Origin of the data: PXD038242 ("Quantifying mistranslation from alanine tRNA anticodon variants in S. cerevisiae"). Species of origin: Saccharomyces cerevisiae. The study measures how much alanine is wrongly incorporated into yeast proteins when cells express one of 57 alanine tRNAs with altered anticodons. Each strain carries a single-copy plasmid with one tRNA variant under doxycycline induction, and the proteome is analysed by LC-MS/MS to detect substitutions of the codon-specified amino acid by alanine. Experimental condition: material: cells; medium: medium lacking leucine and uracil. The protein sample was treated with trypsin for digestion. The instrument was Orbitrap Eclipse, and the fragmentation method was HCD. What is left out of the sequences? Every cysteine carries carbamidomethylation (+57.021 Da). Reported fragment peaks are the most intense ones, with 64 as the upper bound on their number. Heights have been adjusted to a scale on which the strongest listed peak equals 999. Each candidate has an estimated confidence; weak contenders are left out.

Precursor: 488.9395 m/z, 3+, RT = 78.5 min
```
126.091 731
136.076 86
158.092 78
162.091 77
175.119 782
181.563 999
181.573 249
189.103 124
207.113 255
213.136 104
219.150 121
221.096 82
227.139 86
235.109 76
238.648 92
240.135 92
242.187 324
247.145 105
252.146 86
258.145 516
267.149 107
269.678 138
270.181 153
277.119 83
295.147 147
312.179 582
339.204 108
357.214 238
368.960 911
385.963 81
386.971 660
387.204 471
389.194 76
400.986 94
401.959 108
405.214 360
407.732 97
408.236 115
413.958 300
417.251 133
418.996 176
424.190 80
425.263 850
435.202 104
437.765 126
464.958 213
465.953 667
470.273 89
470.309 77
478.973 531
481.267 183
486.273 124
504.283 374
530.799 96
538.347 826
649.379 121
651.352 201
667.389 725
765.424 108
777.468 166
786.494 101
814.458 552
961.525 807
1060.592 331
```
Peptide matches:
#1 (ac)-FSKVFFELLHR [more likely than not, 80%]
#2 FSK(ac)VFFELLHR [less likely, 15%]
From protein: Ubiquitin fusion degradation protein 4 (UFD4, P33202); Location: 1225-1235; Taxon: Saccharomyces cerevisiae
Annotation, assuming the first:
158.092,y1-NH3
162.091,a1
175.119,y1
213.136,y3++
219.150,VF-CO internal
247.145,VF internal
267.149,FF-CO internal
269.678,y4++
277.119,b2
295.147,FF internal
312.179,y2
387.204,b3-H2O
405.214,b3
407.732,y6++
408.236,y3-NH3
424.190,FFE internal
425.263,y3
481.267,y7++
486.273,b4-H2O
504.283,b4
530.799,y8++
538.347,y4
649.379,y5-H2O
651.352,b5
667.389,y5
814.458,y6
961.525,y7
1060.592,y8